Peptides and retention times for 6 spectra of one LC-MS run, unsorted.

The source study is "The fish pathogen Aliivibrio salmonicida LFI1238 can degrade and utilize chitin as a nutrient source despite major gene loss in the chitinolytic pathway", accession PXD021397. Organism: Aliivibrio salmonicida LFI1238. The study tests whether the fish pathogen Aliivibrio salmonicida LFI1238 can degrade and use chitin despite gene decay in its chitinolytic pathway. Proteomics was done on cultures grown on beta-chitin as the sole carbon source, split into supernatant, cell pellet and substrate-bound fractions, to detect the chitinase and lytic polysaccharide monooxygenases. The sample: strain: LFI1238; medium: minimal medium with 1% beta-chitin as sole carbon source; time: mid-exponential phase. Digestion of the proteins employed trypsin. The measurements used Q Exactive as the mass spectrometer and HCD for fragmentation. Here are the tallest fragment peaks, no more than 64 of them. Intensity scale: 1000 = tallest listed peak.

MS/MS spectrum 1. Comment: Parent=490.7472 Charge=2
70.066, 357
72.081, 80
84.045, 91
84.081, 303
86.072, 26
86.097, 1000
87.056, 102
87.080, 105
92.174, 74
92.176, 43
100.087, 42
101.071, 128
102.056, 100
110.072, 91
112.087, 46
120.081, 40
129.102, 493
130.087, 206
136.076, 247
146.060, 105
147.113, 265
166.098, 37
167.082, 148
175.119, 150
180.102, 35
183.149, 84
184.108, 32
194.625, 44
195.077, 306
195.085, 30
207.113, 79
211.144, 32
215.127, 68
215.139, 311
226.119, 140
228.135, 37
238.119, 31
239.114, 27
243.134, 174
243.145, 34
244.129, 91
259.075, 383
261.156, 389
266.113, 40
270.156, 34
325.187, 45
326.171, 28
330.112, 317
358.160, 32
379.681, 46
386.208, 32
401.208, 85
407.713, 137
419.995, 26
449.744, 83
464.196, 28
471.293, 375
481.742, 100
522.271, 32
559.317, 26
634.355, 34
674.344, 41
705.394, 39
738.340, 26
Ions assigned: y(1) at 147.113 | y(2) at 261.156 | y(4) at 471.293 | y(5) at 634.355 | y(6) at 705.394 | y(1)-H2O at 129.102 | y(1)-NH3 at 130.087 | y(2)-H2O at 243.145 | y(2)-NH3 at 244.129 | b(2)-NH3 at 259.075 | b(3)-NH3 at 330.112 | a(1) at 101.071 | p-H2O²⁺ at 481.742 | internal PI-CO at 183.149 | internal PI at 211.144 | internal IN at 228.135 | internal PIN at 325.187 | imm P at 70.066 | imm Q-NH3 at 84.045 | imm K-NH3 at 84.081 | imm L/I at 86.097 | imm N at 87.056 | imm Y at 136.076
Ranking:
1. QM[+15.9949]AYPINK, 0.99
Eluted at 13.8 min

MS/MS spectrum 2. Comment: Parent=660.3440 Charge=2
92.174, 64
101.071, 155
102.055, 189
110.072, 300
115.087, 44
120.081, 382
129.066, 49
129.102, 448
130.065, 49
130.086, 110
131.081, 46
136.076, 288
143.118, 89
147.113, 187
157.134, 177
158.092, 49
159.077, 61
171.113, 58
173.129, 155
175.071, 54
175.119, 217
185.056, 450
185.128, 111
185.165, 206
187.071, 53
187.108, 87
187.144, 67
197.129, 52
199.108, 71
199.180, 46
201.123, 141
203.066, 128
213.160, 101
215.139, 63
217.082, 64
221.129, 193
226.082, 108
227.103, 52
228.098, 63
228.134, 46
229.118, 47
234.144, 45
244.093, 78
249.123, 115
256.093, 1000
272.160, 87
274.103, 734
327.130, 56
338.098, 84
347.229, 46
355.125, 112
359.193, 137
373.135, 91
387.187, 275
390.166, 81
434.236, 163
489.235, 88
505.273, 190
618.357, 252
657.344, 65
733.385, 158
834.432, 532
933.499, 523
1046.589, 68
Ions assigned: y(1) at 175.119 | y(4) at 434.236 | y(5) at 505.273 | y(6) at 618.357 | y(7) at 733.385 | y(8) at 834.432 | y(9) at 933.499 | y(10) at 1046.589 | b(2) at 203.066 | b(3) at 274.103 | b(4) at 387.187 | y(1)-NH3 at 158.092 | b(2)-H2O at 185.056 | b(3)-H2O at 256.093 | a(2) at 175.071 | a(4) at 359.193 | internal AG-CO at 101.071 | internal AG at 129.066 | internal SA-CO at 131.081 | internal AI-CO at 157.134 | internal SA at 159.077 | internal VT-CO at 173.129 | internal AI at 185.128 | internal IV-CO at 185.165 | internal VT at 201.123 | internal IV at 213.160 | internal TD at 217.082 | internal DI at 229.118 | internal SAI at 272.160
Ranking:
1. DSAIVTDIAGTTR, 0.99
Eluted at 30.9 min

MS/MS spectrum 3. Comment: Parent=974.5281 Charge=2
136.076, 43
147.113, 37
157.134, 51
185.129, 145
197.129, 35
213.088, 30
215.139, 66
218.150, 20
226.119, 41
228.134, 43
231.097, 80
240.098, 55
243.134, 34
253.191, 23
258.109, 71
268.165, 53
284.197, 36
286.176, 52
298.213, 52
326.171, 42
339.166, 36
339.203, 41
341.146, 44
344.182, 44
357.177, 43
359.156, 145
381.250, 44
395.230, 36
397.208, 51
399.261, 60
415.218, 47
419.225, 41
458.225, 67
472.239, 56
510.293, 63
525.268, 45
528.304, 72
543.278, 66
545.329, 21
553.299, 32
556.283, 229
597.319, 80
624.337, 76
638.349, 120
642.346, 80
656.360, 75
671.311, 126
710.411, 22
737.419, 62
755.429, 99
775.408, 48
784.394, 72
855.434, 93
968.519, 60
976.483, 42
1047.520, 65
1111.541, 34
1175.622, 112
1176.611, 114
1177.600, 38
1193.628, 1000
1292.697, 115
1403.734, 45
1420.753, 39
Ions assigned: y(1) at 147.113 | y(2) at 218.150 | y(4) at 419.225 | y(5) at 556.283 | y(6) at 671.311 | y(7) at 784.394 | y(8) at 855.434 | y(9) at 968.519 | y(11) at 1193.628 | y(11)²⁺ at 597.319 | y(12) at 1292.697 | y(13) at 1420.753 | y(14)²⁺ at 775.408 | b(2) at 185.129 | b(3) at 298.213 | b(4) at 399.261 | b(5) at 528.304 | b(6) at 656.360 | b(7) at 755.429 | y(11)-H2O at 1175.622 | y(11)-NH3 at 1176.611 | y(13)-NH3 at 1403.734 | b(4)-H2O at 381.250 | b(5)-H2O at 510.293 | b(6)-H2O at 638.349 | b(7)-H2O at 737.419 | a(2) at 157.134 | internal VP at 197.129 | internal TE-H2O at 213.088 | internal LT at 215.139 | internal PQ at 226.119 | internal QV at 228.134 | internal TE at 231.097 | internal EQ-H2O at 240.098 | internal EQ at 258.109 | internal ALT-H2O at 268.165 | internal ALT at 286.176 | internal LTE-H2O at 326.171 | internal EQV-H2O at 339.166 | internal PQL at 339.203 | internal TEQ-H2O at 341.146 | internal LTE at 344.182 | internal EQV at 357.177 | internal TEQ at 359.156 | internal ALTE at 415.218 | internal TEQV at 458.225 | internal LTEQ at 472.239
Ranking:
1. LALTEQVPQLAIDHSNAK, 0.99
Eluted at 32.9 min

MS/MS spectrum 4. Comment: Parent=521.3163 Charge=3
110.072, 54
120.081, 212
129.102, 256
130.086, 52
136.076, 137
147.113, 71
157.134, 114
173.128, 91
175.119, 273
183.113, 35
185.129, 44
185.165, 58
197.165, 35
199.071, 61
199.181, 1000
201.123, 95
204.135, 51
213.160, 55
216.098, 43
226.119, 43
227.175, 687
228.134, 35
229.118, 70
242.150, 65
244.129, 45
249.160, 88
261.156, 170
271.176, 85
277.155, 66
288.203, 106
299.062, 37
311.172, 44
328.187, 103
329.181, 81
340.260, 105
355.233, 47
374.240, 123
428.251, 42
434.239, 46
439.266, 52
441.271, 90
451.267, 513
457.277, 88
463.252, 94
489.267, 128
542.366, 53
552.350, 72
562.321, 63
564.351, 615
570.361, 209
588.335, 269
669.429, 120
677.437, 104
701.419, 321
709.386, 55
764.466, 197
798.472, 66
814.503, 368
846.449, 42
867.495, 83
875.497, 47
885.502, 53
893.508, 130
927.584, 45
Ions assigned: y(1) at 175.119 | y(2) at 288.203 | y(3) at 451.267 | y(4) at 564.351 | y(5) at 677.437 | y(6) at 764.466 | y(7) at 893.508 | b(4) at 457.277 | b(5) at 570.361 | b(6) at 669.429 | b(7) at 798.472 | b(8) at 885.502 | y(2)-NH3 at 271.176 | y(3)-NH3 at 434.239 | y(7)-H2O at 875.497 | b(4)-H2O at 439.266 | b(5)-H2O at 552.350 | b(8)-H2O at 867.495 | a(5) at 542.366 | internal INT-H2O at 311.172 | internal INT at 329.181 | internal NTLV at 428.251 | imm Y at 136.076
Ranking:
1. KINTLVESLIYLR, 0.99
Further peaks fit a co-eluting peptide: LLILVDLNK/2 at m/z 520.84, with y(1) at 147.113 | b(2) at 227.175 | y(2) at 261.156 | b(3) at 340.260 | y(3) at 374.240 | y(4) at 489.267 | y(5) at 588.335 | y(6) at 701.419 | y(7) at 814.503 | y(8) at 927.584
Eluted at 44.3 min

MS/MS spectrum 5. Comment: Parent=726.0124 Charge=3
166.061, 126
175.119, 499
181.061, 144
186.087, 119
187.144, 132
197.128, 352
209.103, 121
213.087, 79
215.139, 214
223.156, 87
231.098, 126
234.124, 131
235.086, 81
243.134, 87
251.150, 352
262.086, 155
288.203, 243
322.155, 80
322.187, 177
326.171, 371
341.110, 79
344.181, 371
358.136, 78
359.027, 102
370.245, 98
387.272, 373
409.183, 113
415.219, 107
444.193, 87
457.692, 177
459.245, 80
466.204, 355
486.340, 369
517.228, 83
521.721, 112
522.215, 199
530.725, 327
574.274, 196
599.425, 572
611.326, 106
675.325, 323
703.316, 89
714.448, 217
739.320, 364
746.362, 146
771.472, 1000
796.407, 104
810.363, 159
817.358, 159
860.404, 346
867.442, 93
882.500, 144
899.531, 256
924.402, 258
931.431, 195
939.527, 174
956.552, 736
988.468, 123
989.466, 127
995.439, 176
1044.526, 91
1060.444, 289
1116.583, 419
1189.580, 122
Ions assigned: y(1) at 175.119 | y(2) at 288.203 | y(3) at 387.272 | y(4) at 486.340 | y(5) at 599.425 | y(6) at 714.448 | y(7) at 771.472 | y(8) at 899.531 | y(9) at 956.552 | y(10) at 1116.583 | b(2) at 251.150 | b(3) at 322.187 | b(4) at 459.245 | b(5) at 574.274 | b(6) at 703.316 | b(7) at 817.358 | b(7)²⁺ at 409.183 | b(8)²⁺ at 466.204 | b(9) at 1060.444 | b(9)²⁺ at 530.725 | y(3)-NH3 at 370.245 | y(8)-NH3 at 882.500 | y(9)-NH3 at 939.527 | b(8)-NH3²⁺ at 457.692 | b(9)-H2O²⁺ at 521.721 | b(9)-NH3²⁺ at 522.215 | a(2) at 223.156 | a(6) at 675.325 | internal GQ at 186.087 | internal HA at 209.103 | internal ENN at 358.136
Ranking:
1. LHAHDENNEC[+57.0215]GQGDLVVIR, 0.99
Eluted at 18.6 min

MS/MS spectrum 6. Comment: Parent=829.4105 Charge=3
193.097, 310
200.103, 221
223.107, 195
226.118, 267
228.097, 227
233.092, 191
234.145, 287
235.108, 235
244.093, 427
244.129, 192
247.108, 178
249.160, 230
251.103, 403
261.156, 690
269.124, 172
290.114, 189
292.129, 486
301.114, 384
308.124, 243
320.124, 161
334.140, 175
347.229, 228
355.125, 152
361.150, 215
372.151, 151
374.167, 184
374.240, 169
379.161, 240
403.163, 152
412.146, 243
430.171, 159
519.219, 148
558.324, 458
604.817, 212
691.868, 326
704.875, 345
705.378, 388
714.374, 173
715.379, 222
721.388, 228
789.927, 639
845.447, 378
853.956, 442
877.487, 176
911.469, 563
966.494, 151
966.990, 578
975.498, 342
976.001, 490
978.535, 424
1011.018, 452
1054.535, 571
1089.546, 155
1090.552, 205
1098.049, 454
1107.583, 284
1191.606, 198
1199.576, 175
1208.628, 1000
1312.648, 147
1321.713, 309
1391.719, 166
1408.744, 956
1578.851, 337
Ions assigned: y(2) at 261.156 | y(3) at 374.240 | y(5) at 558.324 | y(6) at 721.388 | y(7) at 877.487 | y(8) at 978.535 | y(9) at 1107.583 | y(10) at 1208.628 | y(10)²⁺ at 604.817 | y(11) at 1321.713 | y(12) at 1408.744 | y(12)²⁺ at 704.875 | y(14) at 1578.851 | y(14)²⁺ at 789.927 | y(15)²⁺ at 853.956 | y(16)²⁺ at 911.469 | y(17)²⁺ at 975.498 | y(18)²⁺ at 1011.018 | y(19)²⁺ at 1054.535 | y(20)²⁺ at 1098.049 | b(3) at 292.129 | b(4) at 379.161 | y(2)-NH3 at 244.129 | y(9)-NH3 at 1090.552 | y(10)-NH3 at 1191.606 | y(12)-NH3 at 1391.719 | y(15)-NH3²⁺ at 845.447 | y(17)-H2O²⁺ at 966.494 | y(17)-NH3²⁺ at 966.990 | y(20)-NH3²⁺ at 1089.546 | y(22)-NH3²⁺ at 1199.576 | b(4)-H2O at 361.150 | b(6)-H2O at 519.219 | internal AQ at 200.103 | internal YS-CO at 223.107 | internal YS-H2O at 233.092 | internal QD at 244.093 | internal YS at 251.103 | internal GYS-H2O at 290.114 | internal DQG at 301.114 | internal GYS at 308.124 | internal QDQ at 372.151 | internal SSAQ at 374.167 | y(12)²⁺ 13C at 705.378 | y(17)²⁺ 13C at 976.001
Ranking:
1. AGYSSAQDQGLSITETRYPSLNK, 0.99
Eluted at 28.4 min